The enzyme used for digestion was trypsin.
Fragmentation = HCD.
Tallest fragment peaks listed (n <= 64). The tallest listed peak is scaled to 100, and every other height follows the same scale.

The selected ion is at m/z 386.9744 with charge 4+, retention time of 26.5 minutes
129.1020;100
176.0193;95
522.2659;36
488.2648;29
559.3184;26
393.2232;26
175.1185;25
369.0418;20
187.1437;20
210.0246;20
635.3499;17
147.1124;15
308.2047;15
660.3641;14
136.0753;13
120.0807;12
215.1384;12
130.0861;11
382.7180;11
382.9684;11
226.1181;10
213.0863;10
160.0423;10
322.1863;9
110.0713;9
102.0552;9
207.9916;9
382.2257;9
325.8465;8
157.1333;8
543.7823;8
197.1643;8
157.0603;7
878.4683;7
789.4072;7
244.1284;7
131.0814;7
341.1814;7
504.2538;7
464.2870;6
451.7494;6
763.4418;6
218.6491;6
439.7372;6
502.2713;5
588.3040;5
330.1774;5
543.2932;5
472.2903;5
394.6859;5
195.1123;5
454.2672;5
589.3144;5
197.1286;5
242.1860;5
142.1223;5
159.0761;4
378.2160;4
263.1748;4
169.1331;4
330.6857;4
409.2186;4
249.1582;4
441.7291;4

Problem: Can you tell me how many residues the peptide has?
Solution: 13 amino acid residues.

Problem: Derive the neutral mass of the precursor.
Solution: 1543.868 Da, which is the difference m/z − 1.00728 multiplied by 4.

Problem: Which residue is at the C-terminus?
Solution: Arginine, symbol R.

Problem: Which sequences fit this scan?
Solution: KIKAEPDKIEAFR
Probability correct: 0.99

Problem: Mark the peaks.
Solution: Imm-E 102.0552; Imm-F 120.0807; y1 175.1185; b2 242.1860; y2 322.1863; y8(3+) 325.8465; internal PDK 341.1814; y6(2+) 382.2257; precursor-NH3(4+) 382.7180; precursor-NH3(4+) M+1 382.9684; y3 393.2232; y7(2+) 439.7372; internal PDKI 454.2672; y8(2+) 488.2648; y4-H2O 504.2538; y4 522.2659; y9-H2O(2+) 543.7823; y10(2+) 588.3040; y5 635.3499; y6 763.4418; y7 878.4683

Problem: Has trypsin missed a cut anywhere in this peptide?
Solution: The peptide has 3, after K1, K3 and K8.

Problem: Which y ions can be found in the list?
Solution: y1, y2, y3, y4, y5, y6, y7, y8 and y10.

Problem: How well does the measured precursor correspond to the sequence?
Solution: Computed m/z 386.9753, giving -2.4 ppm error.